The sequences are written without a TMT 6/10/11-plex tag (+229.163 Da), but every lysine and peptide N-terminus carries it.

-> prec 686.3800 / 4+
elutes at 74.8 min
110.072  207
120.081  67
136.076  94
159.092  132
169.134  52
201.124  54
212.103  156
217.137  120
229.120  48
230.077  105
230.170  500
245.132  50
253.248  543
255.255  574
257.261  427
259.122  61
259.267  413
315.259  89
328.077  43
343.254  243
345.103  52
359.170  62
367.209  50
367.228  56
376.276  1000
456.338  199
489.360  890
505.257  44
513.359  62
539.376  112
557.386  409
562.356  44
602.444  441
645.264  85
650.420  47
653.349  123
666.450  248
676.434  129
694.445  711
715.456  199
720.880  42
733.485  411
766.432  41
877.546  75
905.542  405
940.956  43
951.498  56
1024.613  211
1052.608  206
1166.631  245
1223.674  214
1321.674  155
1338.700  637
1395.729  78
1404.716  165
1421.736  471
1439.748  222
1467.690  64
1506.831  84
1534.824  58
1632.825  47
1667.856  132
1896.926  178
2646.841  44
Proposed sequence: IITHPNFNGN(+0.98)TLDNDIMLIK
Probability: 65%
Alternatives: IITHPNFN(+0.98)GNTLDNDIMLIK (30%)
The peaks do not settle the modification site.
From protein: Trypsin (P00761)
Position in protein: 78-97
Protein's organism: Sus scrofa
Peak labels under the best match: y(1) at 376.276 | y(2) at 489.360 | b(4) at 694.445 | b(10) at 1338.700 | whole tag at 230.170 | b(11)-H2O at 1421.736 | y(3) at 602.444 | y(4) at 733.485 | b(3) at 557.386 | b(6) at 905.542 | a(4) at 666.450 | b(1) at 343.254 | b(11) at 1439.748 | b(9) at 1223.674 | a(7) at 1024.613 | imm H at 110.072 | b(7) at 1052.608 | b(2) at 456.338 | b(15) at 1896.926 | internal PN at 212.103 | b(10)-NH3 at 1321.674 | b(13) at 1667.856 | b(4)-H2O at 676.434 | internal IM-CO at 217.137 | b(3)-H2O at 539.376 | internal DN at 230.077 | a(1) at 315.259 | internal PNFNGN(+0.98) at 645.264 | a(6) at 877.546 | imm F at 120.081 | internal PNF at 359.170 | b(12)-H2O at 1534.824 | internal LD-CO at 201.124 | internal DND at 345.103 | internal IM at 245.132 | internal LD at 229.120

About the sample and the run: The specimen is from Lathyrus oleraceus subsp. oleraceus. Experimental condition: material: seed protein isolate. The digesting enzyme was trypsin. The experiment used Q Exactive as its mass spectrometer.